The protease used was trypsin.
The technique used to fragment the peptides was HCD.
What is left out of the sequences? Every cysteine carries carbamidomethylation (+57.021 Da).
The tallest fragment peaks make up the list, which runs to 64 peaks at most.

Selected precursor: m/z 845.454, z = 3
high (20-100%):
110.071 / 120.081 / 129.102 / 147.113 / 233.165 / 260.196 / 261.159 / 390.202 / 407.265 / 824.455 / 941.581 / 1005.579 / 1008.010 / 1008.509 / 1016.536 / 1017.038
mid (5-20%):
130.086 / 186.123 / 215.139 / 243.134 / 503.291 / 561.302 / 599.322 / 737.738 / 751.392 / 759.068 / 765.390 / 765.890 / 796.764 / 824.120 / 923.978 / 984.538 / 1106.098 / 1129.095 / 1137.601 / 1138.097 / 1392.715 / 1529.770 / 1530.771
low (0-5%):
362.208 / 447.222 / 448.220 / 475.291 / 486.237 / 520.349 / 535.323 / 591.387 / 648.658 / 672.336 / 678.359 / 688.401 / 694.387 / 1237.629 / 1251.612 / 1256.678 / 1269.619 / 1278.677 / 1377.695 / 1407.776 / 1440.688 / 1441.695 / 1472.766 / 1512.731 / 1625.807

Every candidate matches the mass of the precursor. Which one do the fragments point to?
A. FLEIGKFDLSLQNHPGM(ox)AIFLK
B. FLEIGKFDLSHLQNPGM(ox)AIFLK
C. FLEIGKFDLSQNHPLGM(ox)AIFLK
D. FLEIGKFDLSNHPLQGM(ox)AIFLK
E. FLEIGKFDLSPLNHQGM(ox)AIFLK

Result: C, FLEIGKFDLSQNHPLGM(ox)AIFLK. b and y ion matches: 14 for A, 14 for B, 19 for C, 14 for D and 14 for E.

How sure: near certain, 99%
Ion assignments: 147.113 is y1, 260.196 is y2, 407.265 is y3, 520.349 is y4, 591.387 is y5, 1005.579 is y9, 1256.678 is y11, 923.978 is y16++, 1016.536 is y18++, 1137.601 is y20++, 261.159 is b2, 390.202 is b3, 503.291 is b4, 688.401 is b6, 1278.677 is b11, 1392.715 is b12, 1529.770 is b13, 765.390 is b13++, 1008.010 is b18++, 129.102 is y1-H2O, 130.086 is y1-NH3, 941.581 is y9-CH4SO, 1407.776 is y13-CH4SO, 984.538 is y18-CH4SO++, 233.165 is a2, 362.208 is a3, 475.291 is a4, 824.120 is precursor-CH4SO+++, 186.123 is int(GK), 215.139 is int(LE-CO), 243.134 is int(LE), 448.220 is int(GKFD), 486.237 is int(PLGM(ox)A), 599.322 is int(PLGM(ox)AI), 110.071 is imm. H, 120.081 is imm. F, 765.890 is b13++ M+1, 824.455 is precursor-CH4SO+++ M+1, 1008.509 is b18++ M+1, 1017.038 is y18++ M+1, 1138.097 is y20++ M+1, 1530.771 is b13 M+1